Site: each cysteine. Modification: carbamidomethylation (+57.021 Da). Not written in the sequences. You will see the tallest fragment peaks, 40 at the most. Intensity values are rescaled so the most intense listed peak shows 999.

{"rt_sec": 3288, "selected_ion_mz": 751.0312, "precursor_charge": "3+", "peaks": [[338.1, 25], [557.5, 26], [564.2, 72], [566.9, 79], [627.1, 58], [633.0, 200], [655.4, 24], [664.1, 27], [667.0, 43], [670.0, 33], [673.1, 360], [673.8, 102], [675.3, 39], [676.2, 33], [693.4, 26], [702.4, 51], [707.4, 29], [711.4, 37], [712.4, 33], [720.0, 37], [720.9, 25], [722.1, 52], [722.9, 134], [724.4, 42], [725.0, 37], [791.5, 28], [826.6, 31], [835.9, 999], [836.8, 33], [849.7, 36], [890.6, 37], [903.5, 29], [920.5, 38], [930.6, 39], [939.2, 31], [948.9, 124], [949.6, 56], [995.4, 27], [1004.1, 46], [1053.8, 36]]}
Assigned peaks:
- y5, 675.3
- y7, 903.5
- y9²⁺, 566.9
- y11²⁺, 673.1
- y14²⁺, 835.9
- y16²⁺, 948.9
- y16³⁺, 633.0
Suggested sequence: EPEPEPEVPDTKLDWQDVK [fairly confident]
Formula: C100H151N23O36 | Monoisotopic mass: 2250.0692 Da | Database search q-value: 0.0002 | Stretches of unproven order: E1-E3, P4-E5, P6-V8, P9-D10, T11-K12, L13-D14, W15-K19

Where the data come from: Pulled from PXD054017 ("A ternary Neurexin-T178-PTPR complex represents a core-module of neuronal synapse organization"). The study's record names Mus musculus and Rattus norvegicus. Sample details: material: brain membrane fraction; treatment: affinity purification with anti-GBRG2; method: Orbitrap Elite, CID top10. Proteins were digested with trypsin. MS2 resolution: low (0.5 m/z tolerance).